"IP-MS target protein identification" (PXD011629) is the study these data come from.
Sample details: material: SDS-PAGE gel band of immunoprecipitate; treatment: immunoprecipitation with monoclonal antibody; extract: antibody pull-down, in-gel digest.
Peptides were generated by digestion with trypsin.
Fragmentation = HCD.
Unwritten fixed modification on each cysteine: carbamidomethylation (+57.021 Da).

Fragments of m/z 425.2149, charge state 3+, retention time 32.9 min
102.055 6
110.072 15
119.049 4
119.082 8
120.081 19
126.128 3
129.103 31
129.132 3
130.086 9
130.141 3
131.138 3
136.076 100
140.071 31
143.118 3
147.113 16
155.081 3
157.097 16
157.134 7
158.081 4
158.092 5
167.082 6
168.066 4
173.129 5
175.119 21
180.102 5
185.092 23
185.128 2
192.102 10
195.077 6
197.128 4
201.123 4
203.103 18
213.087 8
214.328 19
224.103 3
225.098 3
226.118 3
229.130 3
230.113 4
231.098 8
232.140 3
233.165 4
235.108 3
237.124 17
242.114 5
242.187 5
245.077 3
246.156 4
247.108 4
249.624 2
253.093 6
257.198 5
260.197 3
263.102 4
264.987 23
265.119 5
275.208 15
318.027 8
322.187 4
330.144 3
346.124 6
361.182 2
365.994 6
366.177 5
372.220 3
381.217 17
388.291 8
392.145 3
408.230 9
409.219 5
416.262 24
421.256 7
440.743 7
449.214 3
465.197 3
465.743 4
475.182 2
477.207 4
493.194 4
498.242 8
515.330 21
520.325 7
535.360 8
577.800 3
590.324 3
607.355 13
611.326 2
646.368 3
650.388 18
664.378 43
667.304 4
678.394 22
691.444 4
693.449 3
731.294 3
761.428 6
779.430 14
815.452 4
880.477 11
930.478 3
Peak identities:
ion	m/z
y1 +K	147.113
y2 +K	275.208
y3 +I	388.291
y4 +F	535.360
y5 +D	650.388
y6 +E	779.430
y7 +T	880.477
y7++	440.743
b2 +ET	231.098
y1-H2O	129.103
y1-NH3	130.086
y2-H2O	257.198
y6-H2O++	381.217
b2-H2O	213.087
a1	102.055
a2	203.103
TED internal	346.124
EDF internal	392.145
TEDF internal	493.194
immonium F	120.081
immonium Y	136.076
Possible peptides: {"ETYTEDFIKK": "near certain, 99%"}
Chemical formula: C58H88N12O20; Calculated monoisotopic mass: 1272.6238 Da; Precursor mass error: -0.7 ppm; Species: Homo sapiens; Stretches of unproven order: E1-T2